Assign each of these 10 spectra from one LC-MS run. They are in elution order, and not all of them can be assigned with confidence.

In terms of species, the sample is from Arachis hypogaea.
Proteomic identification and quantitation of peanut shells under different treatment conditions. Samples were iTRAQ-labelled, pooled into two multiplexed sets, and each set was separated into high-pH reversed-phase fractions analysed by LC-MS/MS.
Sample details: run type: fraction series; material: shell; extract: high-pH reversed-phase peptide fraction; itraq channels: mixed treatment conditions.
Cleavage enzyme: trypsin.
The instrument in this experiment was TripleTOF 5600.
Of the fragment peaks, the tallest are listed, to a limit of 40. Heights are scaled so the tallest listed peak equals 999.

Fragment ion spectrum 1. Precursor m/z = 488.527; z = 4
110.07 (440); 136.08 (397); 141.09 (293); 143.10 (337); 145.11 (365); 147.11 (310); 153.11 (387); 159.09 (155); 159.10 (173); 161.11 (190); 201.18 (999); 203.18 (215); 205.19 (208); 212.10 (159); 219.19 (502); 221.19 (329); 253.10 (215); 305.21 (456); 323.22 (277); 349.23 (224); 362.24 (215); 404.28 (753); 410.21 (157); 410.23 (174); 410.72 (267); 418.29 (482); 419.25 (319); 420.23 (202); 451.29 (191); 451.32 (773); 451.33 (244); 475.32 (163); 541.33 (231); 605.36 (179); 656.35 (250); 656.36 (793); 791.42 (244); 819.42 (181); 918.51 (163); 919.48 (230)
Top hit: [+304.2054]-VHDYVIPNQEK[+304.2054] picked at isotope +1, 80%; or [+304.2054]-VHDYVIPN[+0.9840]QEK[+304.2054], 15%
The 1 Da shift has two readings: isotope or deamidation.
Precursor neutral mass: 1950.079 Da (M+1 peak)
Assigned peaks for the first candidate: 110.07 -> imm H, 136.08 -> imm Y, 305.21 -> whole tag, 404.28 -> b1, 410.23 -> b4^2, 451.32 -> y1, 541.33 -> b2, 656.36 -> b3, 819.42 -> b4, 918.51 -> b5

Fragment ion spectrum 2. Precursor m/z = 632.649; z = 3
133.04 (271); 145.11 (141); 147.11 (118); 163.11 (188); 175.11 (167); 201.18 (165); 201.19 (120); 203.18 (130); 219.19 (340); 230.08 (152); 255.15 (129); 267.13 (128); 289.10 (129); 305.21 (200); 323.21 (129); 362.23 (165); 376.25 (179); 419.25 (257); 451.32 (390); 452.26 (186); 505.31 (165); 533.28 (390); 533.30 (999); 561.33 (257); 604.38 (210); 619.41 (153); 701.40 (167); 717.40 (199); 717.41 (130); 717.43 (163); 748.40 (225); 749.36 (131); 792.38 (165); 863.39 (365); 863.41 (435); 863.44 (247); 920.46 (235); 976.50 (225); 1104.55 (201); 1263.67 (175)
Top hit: [+304.2054]-GGNVC[+57.0215]QINN[+0.9840]FQSPR, 55%; or [+304.2054]-GGNVC[+57.0215]QINNFQ[+0.9840]SPR, 35%
Positional isomers that this scan does not fully resolve.
Precursor neutral mass: 1894.925 Da
Assigned peaks for the first candidate: 255.15 -> y2-NH3, 362.23 -> b1, 419.25 -> b2, 505.31 -> a3, 533.30 -> b3, 749.36 -> y6, 792.38 -> b5, 863.41 -> y7, 920.46 -> b6, 976.50 -> y8, 1104.55 -> y9

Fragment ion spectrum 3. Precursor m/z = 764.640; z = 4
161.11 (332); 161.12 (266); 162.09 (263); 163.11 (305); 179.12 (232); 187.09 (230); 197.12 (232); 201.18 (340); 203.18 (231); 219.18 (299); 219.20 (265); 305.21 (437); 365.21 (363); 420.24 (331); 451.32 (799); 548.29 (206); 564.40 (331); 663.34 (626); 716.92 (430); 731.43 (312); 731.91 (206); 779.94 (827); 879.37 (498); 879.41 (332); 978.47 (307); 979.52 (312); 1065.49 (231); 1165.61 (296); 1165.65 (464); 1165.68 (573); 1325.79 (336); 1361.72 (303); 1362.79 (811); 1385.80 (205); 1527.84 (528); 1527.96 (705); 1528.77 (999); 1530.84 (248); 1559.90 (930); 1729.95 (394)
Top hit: [+304.2054]-DQN[+0.9840]SEVSSSSGNPVAASNPPVRPAGLGR, 80%; or something unlisted, 20%
Precursor neutral mass: 3054.531 Da
Assigned peaks: 305.21 -> whole tag, 420.24 -> b1, 548.29 -> b2, 731.43 -> y15^2, 779.94 -> y16^2, 879.41 -> b5, 978.47 -> b6, 1065.49 -> b7, 1729.95 -> y18

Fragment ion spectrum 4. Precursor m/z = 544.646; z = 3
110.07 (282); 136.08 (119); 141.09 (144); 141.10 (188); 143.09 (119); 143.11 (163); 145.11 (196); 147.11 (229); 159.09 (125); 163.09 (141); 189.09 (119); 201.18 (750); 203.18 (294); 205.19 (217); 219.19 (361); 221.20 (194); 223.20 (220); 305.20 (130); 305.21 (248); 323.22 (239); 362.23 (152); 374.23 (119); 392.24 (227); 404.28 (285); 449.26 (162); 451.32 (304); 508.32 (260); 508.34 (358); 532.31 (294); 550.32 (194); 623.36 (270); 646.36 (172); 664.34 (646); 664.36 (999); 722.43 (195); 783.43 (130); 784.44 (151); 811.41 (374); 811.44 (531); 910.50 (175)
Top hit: [+304.2054]-SGTNFVVN[+0.9840]GK[+304.2054], 90%
Modified residues: an iTRAQ 8-plex tag on the N-terminus, deamidation on N8 and an iTRAQ 8-plex tag on K10
Precursor neutral mass: 1630.916 Da
Stretches of unproven order: none
Assigned peaks: 305.21 -> whole tag, 392.24 -> b1, 449.26 -> b2, 451.32 -> y1, 508.34 -> y2, 532.31 -> b3-H2O, 550.32 -> b3, 623.36 -> y3, 646.36 -> b4-H2O, 664.36 -> b4, 722.43 -> y4, 783.43 -> a5, 811.44 -> b5, 910.50 -> b6

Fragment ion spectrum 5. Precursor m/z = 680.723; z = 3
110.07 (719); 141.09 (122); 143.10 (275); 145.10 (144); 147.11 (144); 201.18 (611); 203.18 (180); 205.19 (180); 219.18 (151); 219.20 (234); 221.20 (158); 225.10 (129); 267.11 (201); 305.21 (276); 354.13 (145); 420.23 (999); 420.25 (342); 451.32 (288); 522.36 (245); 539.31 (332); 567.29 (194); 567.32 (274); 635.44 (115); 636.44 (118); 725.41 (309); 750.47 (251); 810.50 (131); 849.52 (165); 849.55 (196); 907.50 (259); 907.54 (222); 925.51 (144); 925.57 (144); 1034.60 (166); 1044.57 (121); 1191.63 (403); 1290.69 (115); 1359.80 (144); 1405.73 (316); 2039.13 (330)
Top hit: K[+304.2054]YELSHEVDLAK[+304.2054], 90%; or [+304.2054]-KYELSHEVDLAK[+304.2054], 5%
Positional isomers that this scan does not fully resolve.
Modified residues: an iTRAQ 8-plex tag on K1 and an iTRAQ 8-plex tag on K12
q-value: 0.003
Precursor neutral mass: 2039.147 Da
Stretches of unproven order: K1-E3, L4-E7
Assigned peaks for the first candidate: 110.07 -> imm H, 451.32 -> y1, 522.36 -> y2, 635.44 -> y3, 725.41 -> b3, 750.47 -> y4, 849.55 -> y5, 1044.57 -> b6-H2O, 1191.63 -> b7, 1290.69 -> b8, 1405.73 -> b9

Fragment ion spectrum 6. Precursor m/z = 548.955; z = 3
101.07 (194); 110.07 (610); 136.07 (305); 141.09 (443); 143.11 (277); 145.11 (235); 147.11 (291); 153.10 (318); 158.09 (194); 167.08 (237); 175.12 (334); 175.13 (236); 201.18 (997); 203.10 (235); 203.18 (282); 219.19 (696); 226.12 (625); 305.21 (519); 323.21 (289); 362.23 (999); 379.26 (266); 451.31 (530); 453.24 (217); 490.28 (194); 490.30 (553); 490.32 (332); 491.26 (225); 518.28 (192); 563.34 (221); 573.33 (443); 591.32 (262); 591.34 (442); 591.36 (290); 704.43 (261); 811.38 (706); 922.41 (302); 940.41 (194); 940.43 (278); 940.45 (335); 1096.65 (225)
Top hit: [+304.2054]-GQTLETEQMFR picked at isotope +1, 99%
Modified residues: an iTRAQ 8-plex tag on the N-terminus
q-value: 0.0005
Precursor neutral mass: 1643.843 Da (M+1 peak)
Stretches of unproven order: T6-Q8, M9-R11
Assigned peaks: 158.09 -> y1-NH3, 362.23 -> b1, 453.24 -> y3, 490.30 -> b2, 563.34 -> a3, 573.33 -> b3-H2O, 591.34 -> b3, 704.43 -> b4, 811.38 -> y6, 922.41 -> y7-H2O, 940.41 -> y7

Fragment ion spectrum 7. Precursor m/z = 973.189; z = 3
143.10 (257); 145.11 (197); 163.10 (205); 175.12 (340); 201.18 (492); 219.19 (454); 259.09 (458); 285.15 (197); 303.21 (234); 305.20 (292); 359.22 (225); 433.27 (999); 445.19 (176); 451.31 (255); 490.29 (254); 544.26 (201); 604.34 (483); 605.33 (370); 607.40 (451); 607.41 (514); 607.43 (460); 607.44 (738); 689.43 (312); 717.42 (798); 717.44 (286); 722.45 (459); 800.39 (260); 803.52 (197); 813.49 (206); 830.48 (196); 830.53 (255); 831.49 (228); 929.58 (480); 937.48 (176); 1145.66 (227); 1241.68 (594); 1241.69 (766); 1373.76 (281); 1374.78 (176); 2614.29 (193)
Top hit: [+304.2054]-QGNLLVTDLDSTN[+0.9840]GTFVDDK[+304.2054]R, 65%; or [+304.2054]-QGNLLVTDLDSTNGTFVDDK[+304.2054]R picked at isotope +1, 25%
The 1 Da shift has two readings: isotope or deamidation.
Precursor neutral mass: 2916.545 Da
Assigned peaks for the first candidate: 175.12 -> y1, 285.15 -> int. GNL, 433.27 -> b1, 445.19 -> int. TDLD, 490.29 -> b2, 604.34 -> b3, 607.43 -> y2, 689.43 -> a4, 717.42 -> b4, 722.45 -> y3, 813.49 -> b5-NH3, 929.58 -> b6, 1145.66 -> b8, 1241.68 -> y8, 1241.69 -> b9-NH3, 1373.76 -> b10

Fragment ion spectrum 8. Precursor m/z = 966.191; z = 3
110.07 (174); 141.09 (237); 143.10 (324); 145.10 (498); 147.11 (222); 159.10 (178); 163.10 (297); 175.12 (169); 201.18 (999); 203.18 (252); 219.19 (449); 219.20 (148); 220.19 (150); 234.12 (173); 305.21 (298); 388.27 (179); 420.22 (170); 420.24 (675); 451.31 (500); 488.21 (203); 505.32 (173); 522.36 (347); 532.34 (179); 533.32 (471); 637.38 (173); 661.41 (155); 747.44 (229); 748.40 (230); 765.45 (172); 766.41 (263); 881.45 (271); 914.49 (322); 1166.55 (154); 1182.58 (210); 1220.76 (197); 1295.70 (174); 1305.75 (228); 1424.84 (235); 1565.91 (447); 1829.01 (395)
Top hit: [+304.2054]-DLK[+304.2054]PENFLFDSVDEDAK[+304.2054] picked at isotope +2, 99%
Modified residues: an iTRAQ 8-plex tag on the N-terminus, an iTRAQ 8-plex tag on K3 and an iTRAQ 8-plex tag on K17
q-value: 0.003
Precursor neutral mass: 2895.551 Da (M+2 peak)
Stretches of unproven order: K3-N6, F7-L8, S11-V12
Assigned peaks: 305.21 -> whole tag, 420.24 -> b1, 451.31 -> y1, 505.32 -> a2, 522.36 -> y2, 533.32 -> b2, 637.38 -> y3, 766.41 -> y4, 881.45 -> y5, 914.49 -> b10^2, 1182.58 -> y8, 1305.75 -> b6, 1565.91 -> b8

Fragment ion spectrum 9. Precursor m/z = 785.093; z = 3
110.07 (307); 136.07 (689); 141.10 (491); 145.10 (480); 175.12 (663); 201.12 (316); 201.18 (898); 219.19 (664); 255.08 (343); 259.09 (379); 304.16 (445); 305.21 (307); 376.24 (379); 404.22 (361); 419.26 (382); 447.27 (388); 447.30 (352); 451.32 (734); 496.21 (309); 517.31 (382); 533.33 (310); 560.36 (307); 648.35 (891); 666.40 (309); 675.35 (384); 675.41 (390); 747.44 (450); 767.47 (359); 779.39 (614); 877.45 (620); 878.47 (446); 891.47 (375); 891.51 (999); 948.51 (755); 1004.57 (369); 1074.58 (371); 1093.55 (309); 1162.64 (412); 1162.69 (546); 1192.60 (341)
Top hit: [+304.2054]-AAIDSN[+0.9840]SQVGTIFQVLQTR, 95%
Modified residues: an iTRAQ 8-plex tag on the N-terminus and deamidation on N6
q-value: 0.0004
Precursor neutral mass: 2352.257 Da
Stretches of unproven order: A2-I3, S5-N6, S7-V9, G10-T11, F13-V15, Q17-T18
Assigned peaks: 175.12 -> y1, 305.21 -> whole tag, 376.24 -> b1, 404.22 -> y3, 517.31 -> y4, 560.36 -> b3, 675.41 -> b4, 877.45 -> b6, 891.51 -> y7, 1004.57 -> y8, 1162.64 -> y10

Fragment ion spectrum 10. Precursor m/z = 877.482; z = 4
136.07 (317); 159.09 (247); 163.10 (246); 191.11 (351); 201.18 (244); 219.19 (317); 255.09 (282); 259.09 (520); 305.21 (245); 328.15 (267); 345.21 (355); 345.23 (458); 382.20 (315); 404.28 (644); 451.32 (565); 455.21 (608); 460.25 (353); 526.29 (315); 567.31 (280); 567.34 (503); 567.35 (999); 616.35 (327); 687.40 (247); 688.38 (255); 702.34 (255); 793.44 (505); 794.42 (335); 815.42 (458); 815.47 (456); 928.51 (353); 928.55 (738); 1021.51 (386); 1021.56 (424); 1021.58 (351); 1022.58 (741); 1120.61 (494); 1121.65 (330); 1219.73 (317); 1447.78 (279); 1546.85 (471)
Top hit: [+304.2054]-VYPELDVVGGNVVTIYQAENLIQAGVDGLR picked at isotope +1, 80%; or [+304.2054]-VYPELDVVGGNVVTIYQAEN[+0.9840]LIQAGVDGLR, 5%; or something unlisted, 15%
The 1 Da shift has two readings: isotope or deamidation.
Precursor neutral mass: 3505.899 Da (M+1 peak)
Assigned peaks for the first candidate: 136.07 -> imm Y, 305.21 -> whole tag, 345.23 -> y3, 404.28 -> b1, 455.21 -> int. PELD, 460.25 -> y4, 567.34 -> b2, 616.35 -> y6, 793.44 -> b4, 815.42 -> y8, 928.51 -> y9, 1021.56 -> b6, 1120.61 -> b7, 1447.78 -> b11, 1546.85 -> b12